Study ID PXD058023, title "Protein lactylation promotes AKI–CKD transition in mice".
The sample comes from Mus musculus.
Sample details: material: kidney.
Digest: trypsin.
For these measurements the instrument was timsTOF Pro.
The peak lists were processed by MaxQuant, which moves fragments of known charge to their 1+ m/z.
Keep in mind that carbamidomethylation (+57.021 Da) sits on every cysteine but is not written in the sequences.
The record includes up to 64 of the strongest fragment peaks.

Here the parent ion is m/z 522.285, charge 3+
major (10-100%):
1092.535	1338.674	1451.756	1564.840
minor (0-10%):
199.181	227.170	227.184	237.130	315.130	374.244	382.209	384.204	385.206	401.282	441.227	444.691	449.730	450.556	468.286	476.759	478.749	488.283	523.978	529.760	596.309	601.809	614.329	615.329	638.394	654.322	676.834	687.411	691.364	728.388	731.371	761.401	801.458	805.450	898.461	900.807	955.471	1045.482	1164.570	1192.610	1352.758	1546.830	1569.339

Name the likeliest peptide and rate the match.
LLFVHGHFYYIR, firm

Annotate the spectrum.
199.18 is a2, 374.24 is b3, 384.20 is internal-FVH, 441.23 is y6-17^2, 449.73 is y6^2, 596.31 is y9^2, 614.33 is y4, 761.40 is y5, 898.46 is y6, 955.47 is y7, 1092.54 is y8, 1338.67 is y10, 1451.76 is y11, 1564.84 is precursor

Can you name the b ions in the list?
b3.

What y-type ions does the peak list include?
y4, y5, y6, y7, y8, y9, y10 and y11.

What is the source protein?
Phospholipid-transporting ATPase IF (Atp11b, Q6DFW5), residues 862 to 873.

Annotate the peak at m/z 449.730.
The ion observed at m/z 449.730 is y6^2. It represents the last 6 residues (HFYYIR), charge 2+.